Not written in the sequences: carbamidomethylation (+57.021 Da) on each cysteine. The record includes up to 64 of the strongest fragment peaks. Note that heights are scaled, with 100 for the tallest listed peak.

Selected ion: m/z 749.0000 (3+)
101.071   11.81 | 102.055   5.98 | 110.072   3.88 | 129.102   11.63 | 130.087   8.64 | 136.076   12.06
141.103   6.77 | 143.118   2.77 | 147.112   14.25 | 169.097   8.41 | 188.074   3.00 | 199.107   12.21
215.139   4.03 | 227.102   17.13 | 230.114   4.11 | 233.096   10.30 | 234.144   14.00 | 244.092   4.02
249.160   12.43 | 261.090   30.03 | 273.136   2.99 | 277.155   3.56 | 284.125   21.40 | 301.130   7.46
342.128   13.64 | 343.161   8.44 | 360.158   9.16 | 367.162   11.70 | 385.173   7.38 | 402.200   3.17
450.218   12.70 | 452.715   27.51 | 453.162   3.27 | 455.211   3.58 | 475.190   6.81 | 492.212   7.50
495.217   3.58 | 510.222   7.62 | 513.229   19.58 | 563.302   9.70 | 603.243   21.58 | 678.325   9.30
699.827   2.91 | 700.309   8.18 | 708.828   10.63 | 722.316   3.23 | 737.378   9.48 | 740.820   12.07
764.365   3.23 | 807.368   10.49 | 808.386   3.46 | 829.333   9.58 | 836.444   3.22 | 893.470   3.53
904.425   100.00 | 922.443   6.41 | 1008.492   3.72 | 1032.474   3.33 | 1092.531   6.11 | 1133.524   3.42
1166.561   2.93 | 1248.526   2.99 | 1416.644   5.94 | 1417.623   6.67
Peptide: MEVDQPEPADTQPEDISESK
Reliability: 99%
Monoisotopic mass: 2243.9740 Da | Mass error: +1.9 ppm | Explained intensity: 76% | Bond coverage: 14 of 19 | Organism: Homo sapiens
Assigned peaks:
| m/z | ion |
|---|---|
| 101.071 | imm. Q |
| 102.055 | imm. E |
| 129.102 | y1-H2O |
| 130.087 | y1-NH3 |
| 141.103 | PA-CO internal |
| 147.112 | y1 |
| 169.097 | PA internal |
| 199.107 | PE-CO internal |
| 227.102 | PE internal |
| 230.114 | TQ internal |
| 233.096 | a2 |
| 234.144 | y2 |
| 244.092 | DQ internal |
| 261.090 | b2 |
| 284.125 | PAD internal |
| 342.128 | PED internal |
| 343.161 | VDQ internal |
| 360.158 | b3 |
| 385.173 | PADT internal |
| 450.218 | y4 |
| 452.715 | y8^2 |
| 455.211 | PEDI internal |
| 475.190 | b4 |
| 510.222 | PEPAD internal |
| 513.229 | PADTQ internal |
| 563.302 | y5 |
| 603.243 | b5 |
| 678.325 | y6 |
| 699.827 | y13-H2O^2 |
| 708.828 | y13^2 |
| 807.368 | y7 |
| 829.333 | b7 |
| 904.425 | y8 |
| 1032.474 | y9 |
| 1133.524 | y10 |
| 1416.644 | y13 |

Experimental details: The sample is from Homo sapiens. Conditions of this sample: method: Q Exactive, LC-MS/MS. Protein cleavage by trypsin. Fragmentation by HCD.